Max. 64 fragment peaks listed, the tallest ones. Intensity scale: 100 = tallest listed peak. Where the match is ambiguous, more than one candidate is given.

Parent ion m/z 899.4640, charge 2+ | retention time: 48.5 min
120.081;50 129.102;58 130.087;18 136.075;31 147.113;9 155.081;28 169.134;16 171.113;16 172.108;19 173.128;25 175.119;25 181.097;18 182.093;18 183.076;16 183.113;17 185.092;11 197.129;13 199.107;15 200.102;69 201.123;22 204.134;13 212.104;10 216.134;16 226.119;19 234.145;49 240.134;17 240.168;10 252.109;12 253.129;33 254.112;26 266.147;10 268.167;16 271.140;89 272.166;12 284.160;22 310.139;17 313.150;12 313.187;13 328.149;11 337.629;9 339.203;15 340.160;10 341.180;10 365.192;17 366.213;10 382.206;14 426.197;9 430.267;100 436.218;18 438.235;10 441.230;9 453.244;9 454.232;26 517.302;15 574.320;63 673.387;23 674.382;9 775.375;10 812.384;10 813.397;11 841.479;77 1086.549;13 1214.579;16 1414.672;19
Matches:
1. QAALSLEDEPAVGSPVSK | 99%
Formula: C77H128N20O29
Calculated monoisotopic mass: 1796.9156 Da
Mass error: -1.2 ppm
Explained intensity: 65%
Protein: mRNA-splicing protein ubp10 (CNMCM8927_005549, A0AAN5YUM9)
Position in protein: 5-22
Peak assignments: 129.10 y1-H2O | 130.09 y1-NH3 | 147.11 y1 | 169.13 PV-CO internal | 171.11 AV internal | 172.11 a2 | 173.13 LS-CO internal | 182.09 b2-H2O | 183.08 b2-NH3 | 183.11 LS-H2O internal | 185.09 SP internal | 197.13 PV internal | 200.10 b2 | 201.12 LS internal | 216.13 y2-H2O | 234.15 y2 | 253.13 b3-H2O | 254.11 b3-NH3 | 266.15 SPV-H2O internal | 268.17 PAV internal | 271.14 b3 | 284.16 SPV internal | 341.18 VGSP internal | 366.21 b4-H2O | 430.27 y4 | 453.24 b5-H2O | 454.23 b5-NH3 | 517.30 y5 | 574.32 y6 | 673.39 y7 | 841.48 y9 | 1214.58 y12

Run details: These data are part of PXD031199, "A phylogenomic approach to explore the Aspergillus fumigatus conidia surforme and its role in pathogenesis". Experimental condition: material: conidial surface peptides (trypsin shaving); medium: potato dextrose agar. Digestion enzyme: trypsin. Instrument used: Q Exactive HF.